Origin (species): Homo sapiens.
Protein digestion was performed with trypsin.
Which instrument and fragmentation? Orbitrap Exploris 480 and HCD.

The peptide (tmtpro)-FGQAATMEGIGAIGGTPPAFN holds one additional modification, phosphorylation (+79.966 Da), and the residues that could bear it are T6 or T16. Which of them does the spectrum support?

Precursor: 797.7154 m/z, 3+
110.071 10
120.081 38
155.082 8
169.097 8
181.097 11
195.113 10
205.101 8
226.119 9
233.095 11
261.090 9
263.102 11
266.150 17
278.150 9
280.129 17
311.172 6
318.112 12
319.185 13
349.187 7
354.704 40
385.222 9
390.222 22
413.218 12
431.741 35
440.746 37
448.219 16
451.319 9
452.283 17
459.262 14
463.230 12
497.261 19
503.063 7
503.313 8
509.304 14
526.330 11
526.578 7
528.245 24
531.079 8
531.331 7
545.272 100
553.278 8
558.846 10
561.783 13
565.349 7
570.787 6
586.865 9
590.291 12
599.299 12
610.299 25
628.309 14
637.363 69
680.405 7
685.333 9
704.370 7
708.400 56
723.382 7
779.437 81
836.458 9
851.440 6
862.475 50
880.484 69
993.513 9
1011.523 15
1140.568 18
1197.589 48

Checked against b6+ at 880.484, b8+ at 1140.568 and b9+ at 1197.589: T16 fits, no fit for T6. With the modification at T16, the peptide reads (tmtpro)-FGQAATMEGIGAIGGT(ph)PPAFN.

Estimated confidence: 0.99
What each peak is: imm(F) = 120.081; int PA = 169.097; int PP = 195.113; int TM-CO = 205.101; int TM = 233.095; int ME = 261.090; y2-NH3+ = 263.102; int PPA = 266.150; y2+ = 280.129; int MEG = 318.112; int PPAF = 413.218; y4+ = 448.219; b1+ = 452.283; b2+ = 509.304; y5-NH3+ = 528.245; y5+ = 545.272; y6-H3PO4+ = 628.309; b3+ = 637.363; a4+ = 680.405; y7-H3PO4+ = 685.333; b4+ = 708.400; b5+ = 779.437; b6-H2O+ = 862.475; b6+ = 880.484; b7-H2O+ = 993.513; b7+ = 1011.523; b8+ = 1140.568; b9+ = 1197.589